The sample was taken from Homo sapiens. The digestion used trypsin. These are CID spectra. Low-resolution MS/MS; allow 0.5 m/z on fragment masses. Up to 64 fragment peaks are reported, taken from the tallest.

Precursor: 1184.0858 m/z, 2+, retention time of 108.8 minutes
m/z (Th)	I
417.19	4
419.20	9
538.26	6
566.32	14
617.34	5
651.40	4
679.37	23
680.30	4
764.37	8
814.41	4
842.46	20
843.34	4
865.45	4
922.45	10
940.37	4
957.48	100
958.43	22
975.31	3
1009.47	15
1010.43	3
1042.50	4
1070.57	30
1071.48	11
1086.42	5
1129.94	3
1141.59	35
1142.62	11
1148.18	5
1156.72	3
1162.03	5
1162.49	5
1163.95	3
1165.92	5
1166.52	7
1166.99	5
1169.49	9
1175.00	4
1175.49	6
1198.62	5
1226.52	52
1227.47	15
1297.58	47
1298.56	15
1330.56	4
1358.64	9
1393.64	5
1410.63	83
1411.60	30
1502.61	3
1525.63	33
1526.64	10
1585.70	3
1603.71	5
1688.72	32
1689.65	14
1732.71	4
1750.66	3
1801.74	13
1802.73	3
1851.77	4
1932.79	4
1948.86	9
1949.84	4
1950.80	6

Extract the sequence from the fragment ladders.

Precursor record: m/z 1184.0858 | charge 2+ | neutral mass 2366.157 Da.

y ladder, read from the C-terminal end, beginning with water plus a proton (19.018):
y 417.19: +398.17 = a stretch that the mass alone does not identify
y 617.34: +200.15 = possibly A + E, or L/I + S, or T + V (order not shown)
y 764.37: +147.03 = F
y 865.45: +101.08 = T
y 922.45: +57.00 = G
y 1009.47: +87.02 = S
y 1169.49: +160.02 = C(+57.02)
y 1226.52: +57.03 = G
y 1297.58: +71.06 = A
y 1410.63: +113.05 = L/I
y 1525.63: +115.00 = D
y 1688.72: +163.09 = Y
y 1801.74: +113.02 = L/I
y 1948.86: +147.12 = F
MH+ - last y ion: 418.30 = N with the terminal +304.21

b ladder (N-terminus first), start = proton (1.007):
b1 419.20: +418.19 = N with the terminal +304.21
b2 566.32: +147.12 = F
b3 679.37: +113.05 = L/I
b4 842.46: +163.09 = Y
b5 957.48: +115.02 = D
b6 1070.57: +113.09 = L/I
b7 1141.59: +71.02 = A
b8 1198.62: +57.03 = G
b9 1358.64: +160.02 = C(+57.02)
b11 1502.61: +143.97 = possibly G + S (order not shown)
b12 1603.71: +101.10 = T
b13 1750.66: +146.95 = F
b14 1851.77: +101.11 = T
b15 1950.80: +99.03 = V
Last b ion to MH+ minus water: 398.35 = a stretch that the mass alone does not identify

From these steps alone: [TMTpro]-NFLYDLAGC[Carbamidomethyl]SGTFTV<398.17>. L = Leu or Ile.

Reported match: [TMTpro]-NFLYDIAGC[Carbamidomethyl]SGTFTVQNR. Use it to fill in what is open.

QNR weighs 398.203, for the gap of 398.17.
Calculated mass 2366.165 Da; observed 2366.157 Da.

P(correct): 0.99
Fragment assignments: 417.19: y3, 419.20: b1, 538.26: a2, 566.32: b2, 617.34: y5, 651.40: a3, 679.37: b3, 680.30: b3 iso1, 764.37: y6, 814.41: a4, 842.46: b4, 843.34: b4 iso1, 865.45: y7, 922.45: y8, 940.37: b5-NH3, 957.48: b5, 958.43: b5 iso1, 1009.47: y9, 1010.43: y9 iso1, 1042.50: a6, 1070.57: b6, 1071.48: b6 iso1, 1141.59: b7, 1142.62: b7 iso1, 1169.49: y10, 1175.00: p-H2O++, 1198.62: b8, 1226.52: y11, 1227.47: y11 iso1, 1297.58: y12, 1298.56: y12 iso1, 1330.56: a9, 1358.64: b9, 1393.64: y13-NH3, 1410.63: y13, 1411.60: y13 iso1, 1502.61: b11, 1525.63: y14, 1526.64: y14 iso1, 1585.70: b12-H2O, 1603.71: b12, 1688.72: y15, 1689.65: y15 iso1, 1732.71: b13-H2O, 1750.66: b13, 1801.74: y16, 1802.73: y16 iso1, 1851.77: b14, 1932.79: b15-H2O, 1948.86: y17, 1949.84: y17 iso1, 1950.80: b15